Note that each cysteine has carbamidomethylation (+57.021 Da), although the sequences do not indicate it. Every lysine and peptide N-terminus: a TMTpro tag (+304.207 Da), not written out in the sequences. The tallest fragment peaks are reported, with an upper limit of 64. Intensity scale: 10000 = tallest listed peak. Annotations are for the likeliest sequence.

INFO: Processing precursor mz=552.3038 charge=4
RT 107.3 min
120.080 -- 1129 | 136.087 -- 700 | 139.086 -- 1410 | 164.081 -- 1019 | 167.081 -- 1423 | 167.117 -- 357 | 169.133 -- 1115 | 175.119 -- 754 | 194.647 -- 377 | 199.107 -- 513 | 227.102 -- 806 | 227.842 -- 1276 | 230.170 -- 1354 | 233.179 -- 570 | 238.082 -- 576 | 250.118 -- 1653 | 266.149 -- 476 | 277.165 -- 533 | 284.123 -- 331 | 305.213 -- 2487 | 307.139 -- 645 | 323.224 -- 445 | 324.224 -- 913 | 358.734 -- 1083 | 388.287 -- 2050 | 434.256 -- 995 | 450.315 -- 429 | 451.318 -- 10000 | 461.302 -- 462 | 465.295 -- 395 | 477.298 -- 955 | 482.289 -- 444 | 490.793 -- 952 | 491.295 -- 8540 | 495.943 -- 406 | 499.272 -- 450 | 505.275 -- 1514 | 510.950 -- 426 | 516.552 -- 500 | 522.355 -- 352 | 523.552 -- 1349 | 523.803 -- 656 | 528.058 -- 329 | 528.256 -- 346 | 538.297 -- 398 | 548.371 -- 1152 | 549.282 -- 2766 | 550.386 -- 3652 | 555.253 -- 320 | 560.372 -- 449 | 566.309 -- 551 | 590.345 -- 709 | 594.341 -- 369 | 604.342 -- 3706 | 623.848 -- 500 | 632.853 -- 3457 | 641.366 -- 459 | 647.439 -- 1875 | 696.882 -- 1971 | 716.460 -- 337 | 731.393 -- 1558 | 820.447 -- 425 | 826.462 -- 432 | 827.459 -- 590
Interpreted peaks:
mz,ion
199.11,int. PE-CO
227.10,int. PE
284.12,int. PEG
305.21,intact tag
324.22,y3++
358.73,y4-H3PO4++
434.26,b1
451.32,y1
482.29,b3-H2O++
491.30,b3++
549.28,b2
550.39,y2
604.34,b5++
623.85,b6-H2O++
632.85,b6++
647.44,y3
696.88,b7++
716.46,y4-H3PO4
731.39,b8-H3PO4++
820.45,y9-H2O++
Top candidate: EDKPEGQS(+79.97)PVK
Assignment confidence: 99%
Modified residues: phosphorylation on S8; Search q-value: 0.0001; Observed mass: 2205.186 Da; Order not shown by the fragments: P4-E5

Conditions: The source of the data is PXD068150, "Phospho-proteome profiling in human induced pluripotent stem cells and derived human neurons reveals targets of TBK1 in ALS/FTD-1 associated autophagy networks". The sample material stems from Homo sapiens. The sample: method: TMTpro 18-plex, Orbitrap HCD MS2. Digestion enzyme: trypsin. Fragmentation was carried out by HCD.